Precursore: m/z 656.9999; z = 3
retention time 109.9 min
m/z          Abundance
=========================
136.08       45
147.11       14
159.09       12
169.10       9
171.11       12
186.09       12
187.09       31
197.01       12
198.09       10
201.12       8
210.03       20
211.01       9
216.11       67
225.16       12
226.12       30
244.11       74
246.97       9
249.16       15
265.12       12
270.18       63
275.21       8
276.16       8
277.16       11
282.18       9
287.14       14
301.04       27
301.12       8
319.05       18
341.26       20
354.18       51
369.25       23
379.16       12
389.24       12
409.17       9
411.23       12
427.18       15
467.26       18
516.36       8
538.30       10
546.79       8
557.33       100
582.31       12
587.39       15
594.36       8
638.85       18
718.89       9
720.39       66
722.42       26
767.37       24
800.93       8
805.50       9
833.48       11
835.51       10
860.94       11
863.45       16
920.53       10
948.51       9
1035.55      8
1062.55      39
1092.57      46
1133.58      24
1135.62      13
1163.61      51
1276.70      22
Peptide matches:
1. GWANTYLAGDDFAAQLKK (99%)
Error: +1.9 ppm
Matched intensity: 35%
Cleavages seen: 11 of 17
Neutral mass: 1967.978 Da
Order taken from the database: G1-W2, A3-Y6, F12-A13, Q15-L16
Fragment ions: 136.08 immonium Y; 147.11 y1; 159.09 immonium W; 216.11 a2; 244.11 b2; 275.21 y2; 287.14 int ANT; 379.16 int NTY; 516.36 y4; 546.79 y10^2; 582.31 y11^2; 587.39 y5; 638.85 y12^2; 805.50 y7; 863.45 y16^2; 920.53 y8; 1035.55 y9; 1092.57 y10; 1163.61 y11; 1276.70 y12

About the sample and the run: Protease for the digest: trypsin. Acquisition instrument: Q Exactive.